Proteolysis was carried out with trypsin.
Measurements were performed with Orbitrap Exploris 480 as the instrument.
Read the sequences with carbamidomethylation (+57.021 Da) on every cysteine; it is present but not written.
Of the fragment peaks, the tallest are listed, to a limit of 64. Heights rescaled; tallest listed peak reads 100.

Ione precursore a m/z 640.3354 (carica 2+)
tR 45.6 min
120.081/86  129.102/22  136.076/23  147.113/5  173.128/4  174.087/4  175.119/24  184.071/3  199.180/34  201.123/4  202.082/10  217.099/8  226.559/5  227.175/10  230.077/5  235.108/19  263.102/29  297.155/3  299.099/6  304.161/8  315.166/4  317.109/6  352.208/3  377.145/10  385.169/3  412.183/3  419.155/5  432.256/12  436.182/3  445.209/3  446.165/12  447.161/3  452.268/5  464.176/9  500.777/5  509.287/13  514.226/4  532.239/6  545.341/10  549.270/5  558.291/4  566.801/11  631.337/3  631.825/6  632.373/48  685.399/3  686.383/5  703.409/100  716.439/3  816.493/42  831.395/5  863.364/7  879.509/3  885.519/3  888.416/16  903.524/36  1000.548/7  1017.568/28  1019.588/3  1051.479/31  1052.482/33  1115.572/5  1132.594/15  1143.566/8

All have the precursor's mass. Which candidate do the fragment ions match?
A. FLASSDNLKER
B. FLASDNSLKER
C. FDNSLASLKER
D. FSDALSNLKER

Option: C; peptide: FDNSLASLKER.

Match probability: 99%
Peak annotations:
y6: 703.409
Imm-F: 120.081
y5: 632.373
y7: 816.493
y8: 903.524
b2: 263.102
y9: 1017.568
y1: 175.119
a2: 235.108
y10: 1132.594
y9²⁺: 509.287
y3: 432.256
b4-H2O: 446.165
y10²⁺: 566.801
b3: 377.145
int NS: 202.082
y4: 545.341
b4: 464.176
y2: 304.161
y9-NH3: 1000.548
int DNS-H2O: 299.099
p-NH3²⁺: 631.825
int DNS: 317.109
y10-NH3: 1115.572
y9-NH3²⁺: 500.777
int DN: 230.077
y8²⁺: 452.268
y6-NH3: 686.383
b8-NH3: 831.395
int SL-CO: 173.128
int NS-CO: 174.087
int SL: 201.123
int NSL: 315.166
y10-NH3²⁺: 558.291
y6-H2O: 685.399
int NSL-H2O: 297.155
a4: 436.182
y6²⁺: 352.208
y8-H2O: 885.519
int NS-H2O: 184.071